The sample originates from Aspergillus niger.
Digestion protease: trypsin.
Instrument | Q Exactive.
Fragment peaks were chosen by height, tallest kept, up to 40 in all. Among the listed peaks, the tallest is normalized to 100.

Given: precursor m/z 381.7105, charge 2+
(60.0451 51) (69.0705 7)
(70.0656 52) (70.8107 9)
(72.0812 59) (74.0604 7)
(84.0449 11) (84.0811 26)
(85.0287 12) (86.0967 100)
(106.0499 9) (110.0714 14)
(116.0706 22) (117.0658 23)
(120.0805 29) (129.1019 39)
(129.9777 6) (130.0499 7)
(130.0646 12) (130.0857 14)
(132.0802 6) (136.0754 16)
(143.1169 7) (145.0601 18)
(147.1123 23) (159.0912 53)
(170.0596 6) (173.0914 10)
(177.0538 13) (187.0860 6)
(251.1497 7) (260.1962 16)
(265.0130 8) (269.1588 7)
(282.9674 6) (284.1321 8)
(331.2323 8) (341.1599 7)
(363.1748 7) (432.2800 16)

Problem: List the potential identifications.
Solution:
1. SGWTALK, 0.98

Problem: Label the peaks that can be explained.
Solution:
| m/z | ion |
|---|---|
| 86.10 | immonium L/I |
| 159.09 | immonium W |
| 60.05 | a1 |
| 129.10 | y1-H2O |
| 84.08 | immonium K-NH3 |
| 147.11 | y1 |
| 117.07 | a2 |
| 145.06 | b2 |
| 432.28 | y4 |
| 260.20 | y2 |
| 130.09 | y1-NH3 |
| 173.09 | TA internal |
| 331.23 | y3 |
| 74.06 | immonium T |

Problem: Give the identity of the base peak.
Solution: Ion immonium L/I is the peak at m/z 86.0967: the immonium ion of leucine or isoleucine.

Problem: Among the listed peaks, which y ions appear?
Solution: y1, y2, y3 and y4.

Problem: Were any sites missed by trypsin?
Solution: No, none.